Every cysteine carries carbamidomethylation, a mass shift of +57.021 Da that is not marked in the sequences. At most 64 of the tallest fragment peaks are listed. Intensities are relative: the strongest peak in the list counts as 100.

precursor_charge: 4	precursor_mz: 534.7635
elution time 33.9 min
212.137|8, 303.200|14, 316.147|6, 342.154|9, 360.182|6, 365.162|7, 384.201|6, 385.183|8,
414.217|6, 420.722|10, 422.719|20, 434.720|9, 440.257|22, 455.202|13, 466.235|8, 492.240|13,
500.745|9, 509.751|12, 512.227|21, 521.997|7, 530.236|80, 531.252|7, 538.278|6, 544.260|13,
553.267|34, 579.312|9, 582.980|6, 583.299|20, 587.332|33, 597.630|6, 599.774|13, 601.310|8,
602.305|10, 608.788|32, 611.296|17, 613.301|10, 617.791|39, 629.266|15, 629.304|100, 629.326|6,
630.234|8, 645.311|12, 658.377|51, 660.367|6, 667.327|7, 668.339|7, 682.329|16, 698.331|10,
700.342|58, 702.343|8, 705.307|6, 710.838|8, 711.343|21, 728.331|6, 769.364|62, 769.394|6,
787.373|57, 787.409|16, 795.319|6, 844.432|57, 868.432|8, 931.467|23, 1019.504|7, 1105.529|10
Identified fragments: none
Proposed peptides: unassigned
Precursor neutral mass: 2135.025 Da

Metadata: The study's record names Homo sapiens and Sus scrofa domesticus. The study tests whether human gastric organoids grown as monolayers at the air-liquid interface produce mucus (bioengineered gastric mucus) resembling native gastric mucus. Proteomics compares bioengineered mucus with native gastric mucus samples and a porcine gastric mucus/mucin sample. Experimental condition: material: bioengineered gastric mucus (organoid air-liquid interface monolayer); strain: gastric organoid. Enzyme: trypsin. The mass spectrometer used for acquisition was Bruker Daltonics timsTOF series.